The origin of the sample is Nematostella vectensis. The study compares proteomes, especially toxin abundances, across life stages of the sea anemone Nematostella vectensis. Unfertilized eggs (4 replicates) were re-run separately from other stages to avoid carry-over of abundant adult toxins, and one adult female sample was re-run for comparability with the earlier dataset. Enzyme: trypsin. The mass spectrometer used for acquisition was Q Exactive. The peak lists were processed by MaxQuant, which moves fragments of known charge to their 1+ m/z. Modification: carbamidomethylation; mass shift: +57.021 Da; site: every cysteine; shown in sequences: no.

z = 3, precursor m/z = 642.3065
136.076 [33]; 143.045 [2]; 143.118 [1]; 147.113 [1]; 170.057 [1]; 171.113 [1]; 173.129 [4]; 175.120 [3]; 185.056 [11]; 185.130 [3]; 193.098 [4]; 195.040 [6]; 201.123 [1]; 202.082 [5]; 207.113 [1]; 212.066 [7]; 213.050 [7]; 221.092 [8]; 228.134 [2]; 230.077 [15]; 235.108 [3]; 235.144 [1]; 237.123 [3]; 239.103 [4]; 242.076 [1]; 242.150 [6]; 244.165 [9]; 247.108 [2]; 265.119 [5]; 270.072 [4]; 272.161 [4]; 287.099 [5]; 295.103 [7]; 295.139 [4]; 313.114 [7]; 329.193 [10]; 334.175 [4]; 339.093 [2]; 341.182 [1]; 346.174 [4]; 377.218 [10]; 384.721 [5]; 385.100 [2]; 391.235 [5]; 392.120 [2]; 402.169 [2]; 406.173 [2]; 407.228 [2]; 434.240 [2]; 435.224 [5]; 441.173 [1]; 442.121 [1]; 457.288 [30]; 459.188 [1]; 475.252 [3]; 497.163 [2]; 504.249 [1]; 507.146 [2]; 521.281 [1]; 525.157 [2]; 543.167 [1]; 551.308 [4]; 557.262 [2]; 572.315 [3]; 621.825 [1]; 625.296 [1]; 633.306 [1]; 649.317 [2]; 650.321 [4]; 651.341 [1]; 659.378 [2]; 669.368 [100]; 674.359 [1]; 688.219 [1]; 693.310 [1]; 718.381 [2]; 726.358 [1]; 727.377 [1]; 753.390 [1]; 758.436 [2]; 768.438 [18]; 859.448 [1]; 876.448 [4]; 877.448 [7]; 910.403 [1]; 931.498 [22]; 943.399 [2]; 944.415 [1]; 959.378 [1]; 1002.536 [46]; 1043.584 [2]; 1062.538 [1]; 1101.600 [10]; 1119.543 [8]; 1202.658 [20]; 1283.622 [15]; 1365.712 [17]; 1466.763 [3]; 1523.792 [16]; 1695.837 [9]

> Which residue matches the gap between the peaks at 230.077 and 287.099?
The two peaks differ by 57.022; this matches glycine (G), residue mass 57.021.

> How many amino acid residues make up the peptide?
Number of residues: 18.

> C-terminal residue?
Arginine (R)

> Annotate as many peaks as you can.
ion	m/z
y1	175.120
y3	329.193
y4	457.288
y5	572.315
y6	669.368
y7	768.438
y7^2	384.721
y8	931.498
y9	1002.536
y10	1101.600
y10^2	551.308
y11	1202.658
y12	1365.712
y13	1466.763
y14	1523.792
y16	1695.837
b2	230.077
b3	287.099
y12-H2O^2	674.359
y14-H2O^2	753.390
b2-H2O	212.066
b2-NH3	213.050
b3-NH3	270.072
b4-NH3	385.100
b5-NH3	442.121
b6-NH3	543.167
a2	202.082
internal-VA-CO	143.118
internal-VA	171.113
internal-TV-CO	173.129
internal-TV	201.123
internal-AY-CO	207.113
internal-AY	235.108
internal-TY-CO	237.123
internal-TY-H2O	247.108
internal-TY	265.119
internal-TVA	272.161
internal-VAY	334.175
internal-PDK	341.182
internal-YTVA	435.224
immonium Y	136.076

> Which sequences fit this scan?
DNGDGTYTVAYVPDKPGR
ID confidence: almost certain